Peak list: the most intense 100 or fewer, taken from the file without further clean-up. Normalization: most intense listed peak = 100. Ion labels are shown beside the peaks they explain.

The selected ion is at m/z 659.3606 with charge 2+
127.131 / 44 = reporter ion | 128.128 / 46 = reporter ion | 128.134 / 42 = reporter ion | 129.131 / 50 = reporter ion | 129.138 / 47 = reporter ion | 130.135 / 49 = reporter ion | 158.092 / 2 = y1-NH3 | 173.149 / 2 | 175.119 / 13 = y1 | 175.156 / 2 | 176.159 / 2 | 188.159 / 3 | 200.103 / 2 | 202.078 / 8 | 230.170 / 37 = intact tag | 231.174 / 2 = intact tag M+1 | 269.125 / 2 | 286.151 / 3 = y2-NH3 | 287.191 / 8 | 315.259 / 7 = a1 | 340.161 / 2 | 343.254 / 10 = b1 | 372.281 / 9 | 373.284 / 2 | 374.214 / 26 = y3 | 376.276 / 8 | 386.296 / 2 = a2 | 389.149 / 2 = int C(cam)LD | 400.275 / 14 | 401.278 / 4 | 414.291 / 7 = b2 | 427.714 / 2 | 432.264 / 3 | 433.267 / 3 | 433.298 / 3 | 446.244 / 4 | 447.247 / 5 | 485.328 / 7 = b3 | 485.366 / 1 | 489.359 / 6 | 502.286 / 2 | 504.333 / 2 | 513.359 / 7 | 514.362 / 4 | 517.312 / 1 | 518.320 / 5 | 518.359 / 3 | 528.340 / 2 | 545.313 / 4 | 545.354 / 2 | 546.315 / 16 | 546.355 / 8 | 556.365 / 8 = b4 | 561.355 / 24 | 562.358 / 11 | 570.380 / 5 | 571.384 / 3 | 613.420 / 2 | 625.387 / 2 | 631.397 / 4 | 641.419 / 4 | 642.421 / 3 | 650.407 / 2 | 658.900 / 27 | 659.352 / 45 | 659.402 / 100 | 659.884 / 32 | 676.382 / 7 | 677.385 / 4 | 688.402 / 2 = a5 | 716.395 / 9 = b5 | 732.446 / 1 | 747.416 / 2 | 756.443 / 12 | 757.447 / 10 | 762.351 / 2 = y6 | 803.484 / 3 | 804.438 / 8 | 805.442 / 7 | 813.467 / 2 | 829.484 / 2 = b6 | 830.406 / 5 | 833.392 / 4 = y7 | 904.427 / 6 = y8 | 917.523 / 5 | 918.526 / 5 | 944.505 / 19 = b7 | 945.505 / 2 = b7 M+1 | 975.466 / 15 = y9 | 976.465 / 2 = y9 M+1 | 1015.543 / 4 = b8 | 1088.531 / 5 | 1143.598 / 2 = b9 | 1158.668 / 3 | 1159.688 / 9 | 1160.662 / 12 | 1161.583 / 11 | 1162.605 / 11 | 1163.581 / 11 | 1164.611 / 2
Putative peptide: (tmt)-LAAAC(cam)LDAQR
Est. probability: 99%
Modified residues: a TMT 6/10/11-plex tag on the N-terminus and carbamidomethylation on C5 | Error: -0.5 ppm | Matched intensity: 46% | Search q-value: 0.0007 | Neutral mass: 1316.707 Da | Order not shown by the fragments: none

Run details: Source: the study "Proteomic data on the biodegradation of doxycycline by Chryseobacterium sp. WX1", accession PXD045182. Organism: Chryseobacterium sp. P567. Sample conditions: strain: WX1; material: cells; time: 24 h; medium: doxycycline degradation medium. Proteolytic enzyme: trypsin. Setup: Orbitrap Exploris 480, HCD.